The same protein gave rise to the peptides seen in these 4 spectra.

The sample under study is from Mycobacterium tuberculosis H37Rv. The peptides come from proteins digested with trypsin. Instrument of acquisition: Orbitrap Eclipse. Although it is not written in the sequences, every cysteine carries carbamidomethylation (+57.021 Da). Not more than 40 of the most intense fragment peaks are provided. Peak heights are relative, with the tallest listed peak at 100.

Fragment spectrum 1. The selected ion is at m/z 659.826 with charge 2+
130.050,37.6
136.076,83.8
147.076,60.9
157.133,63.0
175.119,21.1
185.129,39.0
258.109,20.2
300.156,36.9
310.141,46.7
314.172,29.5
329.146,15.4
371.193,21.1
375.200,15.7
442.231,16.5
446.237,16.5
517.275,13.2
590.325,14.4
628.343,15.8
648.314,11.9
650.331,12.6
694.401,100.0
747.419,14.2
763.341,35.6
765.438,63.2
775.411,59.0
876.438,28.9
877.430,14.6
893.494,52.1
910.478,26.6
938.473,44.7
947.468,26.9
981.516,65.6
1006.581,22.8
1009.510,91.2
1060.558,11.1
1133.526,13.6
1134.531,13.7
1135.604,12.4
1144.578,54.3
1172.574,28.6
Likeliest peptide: RIAETGFYAYQ, 99%
Annotation:
130.050,37.6 <y1-NH3>
136.076,83.8 <imm(Y)>
147.076,60.9 <y1>
157.133,63.0 <none>
175.119,21.1 <none>
185.129,39.0 <none>
258.109,20.2 <none>
300.156,36.9 <none>
310.141,46.7 <y2>
314.172,29.5 <none>
329.146,15.4 <none>
371.193,21.1 <none>
375.200,15.7 <none>
442.231,16.5 <none>
446.237,16.5 <none>
517.275,13.2 <none>
590.325,14.4 <none>
628.343,15.8 <b6>
648.314,11.9 <none>
650.331,12.6 <none>
694.401,100.0 <none>
747.419,14.2 <a7>
763.341,35.6 <none>
765.438,63.2 <none>
775.411,59.0 <b7>
876.438,28.9 <none>
877.430,14.6 <none>
893.494,52.1 <none>
910.478,26.6 <a8>
938.473,44.7 <b8>
947.468,26.9 <none>
981.516,65.6 <a9>
1006.581,22.8 <none>
1009.510,91.2 <b9>
1060.558,11.1 <none>
1133.526,13.6 <none>
1134.531,13.7 <none>
1135.604,12.4 <none>
1144.578,54.3 <a10>
1172.574,28.6 <b10>
Likely co-fragmented peptide: ALELQAPSVVHR (2+, m/z 660.38): y1 175.119, b2 185.129, b3 314.172, y6 694.401, y7 765.438, y8 893.494, y9 1006.581

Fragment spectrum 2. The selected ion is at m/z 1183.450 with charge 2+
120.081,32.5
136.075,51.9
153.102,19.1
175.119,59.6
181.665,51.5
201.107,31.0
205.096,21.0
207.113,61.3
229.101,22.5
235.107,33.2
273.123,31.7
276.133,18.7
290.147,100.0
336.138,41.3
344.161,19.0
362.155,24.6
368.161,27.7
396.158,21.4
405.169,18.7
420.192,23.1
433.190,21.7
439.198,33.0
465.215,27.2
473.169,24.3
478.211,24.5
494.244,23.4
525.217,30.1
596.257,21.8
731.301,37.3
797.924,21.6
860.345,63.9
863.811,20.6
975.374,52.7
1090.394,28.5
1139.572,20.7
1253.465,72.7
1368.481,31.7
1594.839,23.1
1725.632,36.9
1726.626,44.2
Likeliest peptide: AYFGMAPMEDYDDEYYDDR, 99%
Annotation:
120.081,32.5 <imm(F)>
136.075,51.9 <imm(Y)>
153.102,19.1 <none>
175.119,59.6 <y1>
181.665,51.5 <none>
201.107,31.0 <int. PM-CO>
205.096,21.0 <int. FG>
207.113,61.3 <a2>
229.101,22.5 <int. PM>
235.107,33.2 <b2>
273.123,31.7 <y2-NH3>
276.133,18.7 <none>
290.147,100.0 <y2>
336.138,41.3 <int. FGM>
344.161,19.0 <none>
362.155,24.6 <none>
368.161,27.7 <int. YFG>
396.158,21.4 <none>
405.169,18.7 <y3>
420.192,23.1 <none>
433.190,21.7 <none>
439.198,33.0 <b4>
465.215,27.2 <none>
473.169,24.3 <int. PMED>
478.211,24.5 <none>
494.244,23.4 <none>
525.217,30.1 <none>
596.257,21.8 <none>
731.301,37.3 <y5>
797.924,21.6 <none>
860.345,63.9 <y6>
863.811,20.6 <none>
975.374,52.7 <y7>
1090.394,28.5 <y8>
1139.572,20.7 <none>
1253.465,72.7 <y9>
1368.481,31.7 <y10>
1594.839,23.1 <none>
1725.632,36.9 <y13>
1726.626,44.2 <y13 M+1>

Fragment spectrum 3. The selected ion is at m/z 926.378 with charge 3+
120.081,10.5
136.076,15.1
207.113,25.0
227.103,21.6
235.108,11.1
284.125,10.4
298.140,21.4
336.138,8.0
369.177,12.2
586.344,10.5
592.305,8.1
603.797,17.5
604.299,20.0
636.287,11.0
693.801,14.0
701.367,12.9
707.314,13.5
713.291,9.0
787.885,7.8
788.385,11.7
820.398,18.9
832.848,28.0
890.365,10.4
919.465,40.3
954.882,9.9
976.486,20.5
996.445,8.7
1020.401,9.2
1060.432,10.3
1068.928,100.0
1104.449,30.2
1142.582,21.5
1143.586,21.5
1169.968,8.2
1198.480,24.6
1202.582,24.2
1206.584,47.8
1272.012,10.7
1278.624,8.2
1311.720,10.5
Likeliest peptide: AYFGMAPMEDYDDEYYDDRAPSR, 99%
Annotation:
120.081,10.5 <imm(F)>
136.076,15.1 <imm(Y)>
207.113,25.0 <a2>
227.103,21.6 <none>
235.108,11.1 <b2>
284.125,10.4 <none>
298.140,21.4 <none>
336.138,8.0 <int. FGM>
369.177,12.2 <none>
586.344,10.5 <y5>
592.305,8.1 <none>
603.797,17.5 <none>
604.299,20.0 <none>
636.287,11.0 <y10(2+)>
693.801,14.0 <y11(2+)>
701.367,12.9 <y6>
707.314,13.5 <none>
713.291,9.0 <none>
787.885,7.8 <none>
788.385,11.7 <none>
820.398,18.9 <none>
832.848,28.0 <y13(2+)>
890.365,10.4 <y14(2+)>
919.465,40.3 <none>
954.882,9.9 <y15(2+)>
976.486,20.5 <none>
996.445,8.7 <none>
1020.401,9.2 <y16(2+)>
1060.432,10.3 <none>
1068.928,100.0 <y17(2+)>
1104.449,30.2 <y18(2+)>
1142.582,21.5 <none>
1143.586,21.5 <none>
1169.968,8.2 <y19(2+)>
1198.480,24.6 <y20(2+)>
1202.582,24.2 <none>
1206.584,47.8 <none>
1272.012,10.7 <y21(2+)>
1278.624,8.2 <none>
1311.720,10.5 <none>

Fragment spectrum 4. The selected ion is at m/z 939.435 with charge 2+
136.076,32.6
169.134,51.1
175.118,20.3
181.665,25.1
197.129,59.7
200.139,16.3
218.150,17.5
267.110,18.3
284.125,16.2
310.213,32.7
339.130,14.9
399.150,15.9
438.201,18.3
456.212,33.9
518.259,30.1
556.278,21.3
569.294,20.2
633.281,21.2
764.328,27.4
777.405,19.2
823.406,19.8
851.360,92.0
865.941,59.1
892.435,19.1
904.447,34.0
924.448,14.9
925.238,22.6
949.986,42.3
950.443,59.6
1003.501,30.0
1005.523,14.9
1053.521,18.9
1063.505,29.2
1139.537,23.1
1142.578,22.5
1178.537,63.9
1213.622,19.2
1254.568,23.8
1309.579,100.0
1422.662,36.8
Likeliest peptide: DGSPVIMDLVSMDNADAK, 99%
Annotation:
136.076,32.6 <none>
169.134,51.1 <int. PV-CO>
175.118,20.3 <none>
181.665,25.1 <none>
197.129,59.7 <int. PV>
200.139,16.3 <y2-H2O>
218.150,17.5 <y2>
267.110,18.3 <none>
284.125,16.2 <none>
310.213,32.7 <int. PVI>
339.130,14.9 <b4-H2O>
399.150,15.9 <none>
438.201,18.3 <b5-H2O>
456.212,33.9 <b5>
518.259,30.1 <y5>
556.278,21.3 <int. PVIMD>
569.294,20.2 <b6>
633.281,21.2 <y6>
764.328,27.4 <y7>
777.405,19.2 <none>
823.406,19.8 <none>
851.360,92.0 <y8>
865.941,59.1 <none>
892.435,19.1 <none>
904.447,34.0 <none>
924.448,14.9 <none>
925.238,22.6 <none>
949.986,42.3 <none>
950.443,59.6 <y9>
1003.501,30.0 <none>
1005.523,14.9 <none>
1053.521,18.9 <none>
1063.505,29.2 <y10>
1139.537,23.1 <none>
1142.578,22.5 <none>
1178.537,63.9 <y11>
1213.622,19.2 <none>
1254.568,23.8 <none>
1309.579,100.0 <y12>
1422.662,36.8 <y13>
Likely co-fragmented peptide: SITSMQAVYVPADDYTDPAPATTFAHLDATTELSR (4+, m/z 939.70): y1 175.118, y8 892.435, y9 1005.523, y10 1142.578, y11 1213.622

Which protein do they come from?
Cell division protein SepF (sepF, P9WGJ5).

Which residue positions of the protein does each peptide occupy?
AYFGMAPMEDYDDEYYDDR (9-27), AYFGMAPMEDYDDEYYDDRAPSR (9-31), DGSPVIMDLVSMDNADAK (150-167), RIAETGFYAYQ (208-218).

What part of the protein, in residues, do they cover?
covered=52; length=218 residues; coverage=24%